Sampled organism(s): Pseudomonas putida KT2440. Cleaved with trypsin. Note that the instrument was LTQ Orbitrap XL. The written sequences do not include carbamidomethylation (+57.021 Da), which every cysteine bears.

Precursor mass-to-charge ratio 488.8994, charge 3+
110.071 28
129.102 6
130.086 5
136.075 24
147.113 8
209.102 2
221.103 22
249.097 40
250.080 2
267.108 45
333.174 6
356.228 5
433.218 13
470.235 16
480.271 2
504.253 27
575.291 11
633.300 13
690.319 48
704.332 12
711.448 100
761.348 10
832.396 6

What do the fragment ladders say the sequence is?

Converting the precursor at m/z 488.8994 (3+) to neutral mass gives 1463.676 Da.

y ladder, starting at 19.018 for water plus a proton, read from the C-terminus:
y1 147.113: +128.095 = K
y 333.174: +186.061 = a gap, perhaps W, or A + D, or E + G
y 470.235: +137.061 = H
y 633.300: +163.065 = Y
y 704.332: +71.032 = A
The last y ion falls 760.35 short of MH+, which corresponds to a gap, left open

Here is the b series, read from the N-terminus and starting from a proton (1.007):
b 433.218: +432.211 = a gap, left open
b 504.253: +71.035 = A
b 575.291: +71.038 = A
b 690.319: +115.028 = D
b 761.348: +71.029 = A
b 832.396: +71.048 = A

Combined: [432.211 Da]AADAAYH[186.061 Da]K. These steps give only the mass of each gap.

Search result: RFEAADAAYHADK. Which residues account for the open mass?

432.211 = RFE (calculated 432.212)
186.061 = AD (calculated 186.064)
Its calculated mass is 1463.679 Da, and the precursor gives 1463.676.

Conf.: 99%
Assignments:
- b6+, 690.319
- imm H, 110.071
- b4+, 504.253
- imm Y, 136.075
- y4+, 470.235
- b3+, 433.218
- y5+, 633.300
- y6+, 704.332
- b5+, 575.291
- b7+, 761.348
- y1+, 147.113
- y3+, 333.174
- y1-H2O+, 129.102
- b8+, 832.396
- y1-NH3+, 130.086
- internal HA, 209.102